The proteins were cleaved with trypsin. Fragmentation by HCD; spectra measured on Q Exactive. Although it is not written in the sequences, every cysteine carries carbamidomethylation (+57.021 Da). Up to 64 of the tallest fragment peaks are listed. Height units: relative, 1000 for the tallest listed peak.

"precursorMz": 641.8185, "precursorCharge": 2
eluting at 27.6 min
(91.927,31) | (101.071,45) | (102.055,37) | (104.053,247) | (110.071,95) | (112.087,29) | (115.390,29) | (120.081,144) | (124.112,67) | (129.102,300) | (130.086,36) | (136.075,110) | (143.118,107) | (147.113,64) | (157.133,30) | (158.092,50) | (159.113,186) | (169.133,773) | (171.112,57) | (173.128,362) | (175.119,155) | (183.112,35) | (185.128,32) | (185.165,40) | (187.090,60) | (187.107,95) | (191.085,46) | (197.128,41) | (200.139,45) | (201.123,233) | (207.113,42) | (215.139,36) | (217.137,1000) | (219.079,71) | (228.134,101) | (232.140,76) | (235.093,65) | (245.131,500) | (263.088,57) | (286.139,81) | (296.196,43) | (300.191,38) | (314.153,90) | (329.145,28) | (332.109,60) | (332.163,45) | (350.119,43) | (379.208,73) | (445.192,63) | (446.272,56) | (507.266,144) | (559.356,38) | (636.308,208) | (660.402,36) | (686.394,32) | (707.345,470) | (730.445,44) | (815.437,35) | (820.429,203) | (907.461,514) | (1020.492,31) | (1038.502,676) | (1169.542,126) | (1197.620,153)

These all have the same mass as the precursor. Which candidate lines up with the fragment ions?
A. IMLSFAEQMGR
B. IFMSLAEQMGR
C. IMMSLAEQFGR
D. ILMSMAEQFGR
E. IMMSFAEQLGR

C = IMMSLAEQFGR. Ion matches (b and y): 5 for A, 3 for B, 11 for C, 7 for D and 7 for E.

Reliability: 99%
Ions assigned:
101.07  imm(Q)
102.06  imm(E)
104.05  imm(M)
112.09  imm(R-NH3)
120.08  imm(F)
157.13  int(LA-CO)
158.09  y1-NH3
173.13  int(SL-CO)
175.12  y1
183.11  int(SL-H2O)
185.13  int(LA)
191.09  int(MS-CO)
201.12  int(SL)
217.14  a2
219.08  int(MS)
232.14  y2
235.09  int(MM-CO)
245.13  b2
263.09  int(MM)
314.15  int(MSL-H2O)
329.15  int(AEQ)
332.11  int(MMS-H2O)
332.16  int(MSL)
350.12  int(MMS)
379.21  y3
445.19  b4-H2O
507.27  y4
636.31  y5
707.35  y6
820.43  y7
907.46  y8
1020.49  y9-H2O
1038.50  y9
1169.54  y10